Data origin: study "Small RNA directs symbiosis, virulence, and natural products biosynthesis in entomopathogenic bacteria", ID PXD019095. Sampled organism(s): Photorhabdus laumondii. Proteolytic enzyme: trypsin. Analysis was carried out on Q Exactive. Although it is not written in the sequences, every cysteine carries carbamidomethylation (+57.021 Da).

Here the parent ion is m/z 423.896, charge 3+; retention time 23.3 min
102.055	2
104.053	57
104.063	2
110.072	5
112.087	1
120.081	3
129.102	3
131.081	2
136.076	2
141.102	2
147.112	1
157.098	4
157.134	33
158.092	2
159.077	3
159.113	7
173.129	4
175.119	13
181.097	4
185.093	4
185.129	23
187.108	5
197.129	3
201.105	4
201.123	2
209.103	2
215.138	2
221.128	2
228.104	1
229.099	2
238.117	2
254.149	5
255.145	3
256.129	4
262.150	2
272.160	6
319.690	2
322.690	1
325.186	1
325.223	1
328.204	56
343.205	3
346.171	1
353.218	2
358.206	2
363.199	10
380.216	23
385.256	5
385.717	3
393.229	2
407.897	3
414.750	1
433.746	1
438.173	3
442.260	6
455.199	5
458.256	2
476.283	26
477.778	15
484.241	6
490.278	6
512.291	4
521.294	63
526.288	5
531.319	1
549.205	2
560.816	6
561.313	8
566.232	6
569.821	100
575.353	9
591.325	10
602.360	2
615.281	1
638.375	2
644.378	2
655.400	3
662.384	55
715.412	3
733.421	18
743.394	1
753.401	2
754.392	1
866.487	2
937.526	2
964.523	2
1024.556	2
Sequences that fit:
1. MPSALDNRPLR (almost certain)
Chemical formula: C53H92N18O16S
Intensity explained: 66%
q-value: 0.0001
Species: Photorhabdus laumondii
Observed mass: 1268.666 Da
Order taken from the database: N7-R8, P9-L10
Labelled peaks:
569.821	y10(2+)
521.294	y9(2+)
104.053	immonium M
328.204	y5(2+)
157.134	int. AL-CO
185.129	int. AL
380.216	y10(3+)
477.778	y8(2+)
175.119	y1
561.313	y10-NH3(2+)
484.241	int. PSALD
442.260	y7(2+)
560.816	y10-H2O(2+)
272.160	int. SAL
254.149	int. SAL-H2O
385.256	y3
201.105	a2
185.093	int. PS
157.098	int. PS-CO
512.291	y9-H2O(2+)
256.129	int. PSA
159.077	int. SA
655.400	y5
385.717	y6(2+)
753.401	y6-NH3
937.526	y8-NH3
319.690	y5-NH3(2+)
238.117	int. PSA-H2O
638.375	y5-NH3
229.099	b2
866.487	y7-NH3
1024.556	y9-NH3
158.092	y1-NH3
131.081	int. SA-CO
433.746	y7-NH3(2+)
112.087	immonium R-NH3
754.392	y6-NH3+i
615.281	b6
Probably co-isolated: HADNQLTFAPR (3+), giving b2 209.103, y3 343.205, b4 438.173, y4 490.278, b5 566.232, y5 591.325